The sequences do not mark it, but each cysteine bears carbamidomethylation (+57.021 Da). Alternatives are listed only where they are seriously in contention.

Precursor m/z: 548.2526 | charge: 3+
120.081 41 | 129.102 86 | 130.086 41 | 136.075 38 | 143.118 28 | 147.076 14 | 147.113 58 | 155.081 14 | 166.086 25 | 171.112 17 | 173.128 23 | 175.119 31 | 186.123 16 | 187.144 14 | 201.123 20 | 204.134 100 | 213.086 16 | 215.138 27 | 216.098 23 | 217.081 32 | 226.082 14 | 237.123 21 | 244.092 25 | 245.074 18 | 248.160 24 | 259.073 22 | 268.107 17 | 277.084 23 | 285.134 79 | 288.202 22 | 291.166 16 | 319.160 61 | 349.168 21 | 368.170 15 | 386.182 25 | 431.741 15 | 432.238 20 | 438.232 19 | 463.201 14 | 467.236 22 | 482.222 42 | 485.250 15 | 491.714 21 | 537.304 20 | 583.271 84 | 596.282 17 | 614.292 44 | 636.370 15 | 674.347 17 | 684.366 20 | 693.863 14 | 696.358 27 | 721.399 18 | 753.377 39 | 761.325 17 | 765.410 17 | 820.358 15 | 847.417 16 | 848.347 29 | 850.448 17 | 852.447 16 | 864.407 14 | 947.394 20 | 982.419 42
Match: FHTVEM[Oxidation]EGLTYDGK
Assignment confidence: almost certain
Also possible: none in contention
PTMs: oxidation on M6 | Chemical formula: C72H107N17O25S | Error: +0.9 ppm | Matched intensity: 61% | Cleavages seen: 12 of 13 | Protein's organism: Danio rerio | Precursor neutral mass: 1641.736 Da
Assigned peaks:
120.081 41 <F immonium> | 129.102 86 <y1-H2O> | 130.086 41 <y1-NH3> | 136.075 38 <Y immonium> | 143.118 28 <int GL-CO> | 147.076 14 <none> | 147.113 58 <y1> | 155.081 14 <none> | 166.086 25 <none> | 171.112 17 <int GL> | 173.128 23 <int TV-CO> | 175.119 31 <none> | 186.123 16 <y2-H2O> | 187.144 14 <int LT-CO> | 201.123 20 <int TV> | 204.134 100 <y2> | 213.086 16 <none> | 215.138 27 <int LT> | 216.098 23 <none> | 217.081 32 <none> | 226.082 14 <none> | 237.123 21 <none> | 244.092 25 <none> | 245.074 18 <none> | 248.160 24 <none> | 259.073 22 <int EM[Oxidation]-H2O> | 268.107 17 <none> | 277.084 23 <int EM[Oxidation]> | 285.134 79 <b2> | 288.202 22 <none> | 291.166 16 <none> | 319.160 61 <y3> | 349.168 21 <none> | 368.170 15 <b3-H2O> | 386.182 25 <b3> | 431.741 15 <none> | 432.238 20 <none> | 438.232 19 <none> | 463.201 14 <none> | 467.236 22 <b4-H2O> | 482.222 42 <y4> | 485.250 15 <b4> | 491.714 21 <none> | 537.304 20 <none> | 583.271 84 <y5> | 596.282 17 <b5-H2O> | 614.292 44 <b5> | 636.370 15 <none> | 674.347 17 <none> | 684.366 20 <none> | 693.863 14 <none> | 696.358 27 <y6> | 721.399 18 <none> | 753.377 39 <y7> | 761.325 17 <b6> | 765.410 17 <none> | 820.358 15 <none> | 847.417 16 <none> | 848.347 29 <none> | 850.448 17 <none> | 852.447 16 <none> | 864.407 14 <y8-H2O> | 947.394 20 <b8> | 982.419 42 <none>

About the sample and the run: The sample originates from Danio rerio. Sample details: material: whole brain homogenate. The peptides come from proteins digested with trypsin. The spectra were recorded on Q Exactive.